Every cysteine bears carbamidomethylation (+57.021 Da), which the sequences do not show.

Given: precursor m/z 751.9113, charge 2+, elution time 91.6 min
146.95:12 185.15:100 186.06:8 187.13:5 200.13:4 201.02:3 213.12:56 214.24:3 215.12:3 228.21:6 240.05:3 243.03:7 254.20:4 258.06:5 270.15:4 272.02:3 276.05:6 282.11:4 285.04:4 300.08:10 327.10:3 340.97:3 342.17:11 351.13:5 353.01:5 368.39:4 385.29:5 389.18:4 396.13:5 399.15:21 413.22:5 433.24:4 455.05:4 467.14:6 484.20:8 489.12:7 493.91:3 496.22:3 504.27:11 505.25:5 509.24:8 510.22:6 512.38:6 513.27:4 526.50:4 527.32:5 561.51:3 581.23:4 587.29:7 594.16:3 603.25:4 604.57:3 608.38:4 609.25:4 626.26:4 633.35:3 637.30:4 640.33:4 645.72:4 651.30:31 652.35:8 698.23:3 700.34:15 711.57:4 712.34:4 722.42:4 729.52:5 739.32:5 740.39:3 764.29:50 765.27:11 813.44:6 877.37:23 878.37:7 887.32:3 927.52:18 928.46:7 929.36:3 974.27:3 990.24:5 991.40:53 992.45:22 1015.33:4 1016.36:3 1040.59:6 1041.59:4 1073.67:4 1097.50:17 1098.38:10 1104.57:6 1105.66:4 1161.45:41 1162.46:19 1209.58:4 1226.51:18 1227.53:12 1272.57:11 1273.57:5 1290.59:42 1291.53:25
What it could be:
  VIEGLNLIM(+15.99)DLEK (99%)
Modified residues: oxidation on M9 | Chemical formula: C66H115N15O22S | Theoretical neutral mass: 1501.8062 Da | Mass error: +1.2 ppm | Share of listed intensity explained: 65% | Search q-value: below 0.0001 | Source protein: Peptidyl-prolyl cis-trans isomerase (HMPREF0389_00359, D6GS03) | Organism: Filifactor alocis | Observed mass: 1501.808 Da
Fragment assignments:
y1: 146.95
y2: 276.05
y3: 389.18
y4: 504.27
y5: 651.30
y6: 764.29
y7: 877.37
y8: 991.40
y8++: 496.22
y9: 1104.57
y10: 1161.45
y11: 1290.59
b2: 213.12
b3: 342.17
b4: 399.15
b6: 626.26
b7: 739.32
y2-H2O: 258.06
y11-H2O: 1272.57
b7-NH3: 722.42
b10-NH3: 1097.50
b11-H2O: 1209.58
a2: 185.15
a5: 484.20
y4 iso1: 505.25
y5 iso1: 652.35
y6 iso1: 765.27
y7 iso1: 878.37
y8 iso1: 992.45
b10-NH3 iso1: 1098.38
y9 iso1: 1105.66
y10 iso1: 1162.46
y11 iso1: 1291.53

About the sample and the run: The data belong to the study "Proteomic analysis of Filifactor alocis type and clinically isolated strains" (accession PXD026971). The specimen is from Filifactor alocis. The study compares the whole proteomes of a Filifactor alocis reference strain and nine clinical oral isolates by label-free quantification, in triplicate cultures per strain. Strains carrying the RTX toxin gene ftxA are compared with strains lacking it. Recorded for this sample: material: cells; medium: fastidious anaerobe agar; time: 3 days; extract: tryptic digest (PreOmics iST). The enzyme used for digestion was trypsin. The mass spectrometer used was Orbitrap Fusion, with HCD as the fragmentation method. Low-resolution MS/MS; allow 0.5 m/z on fragment masses.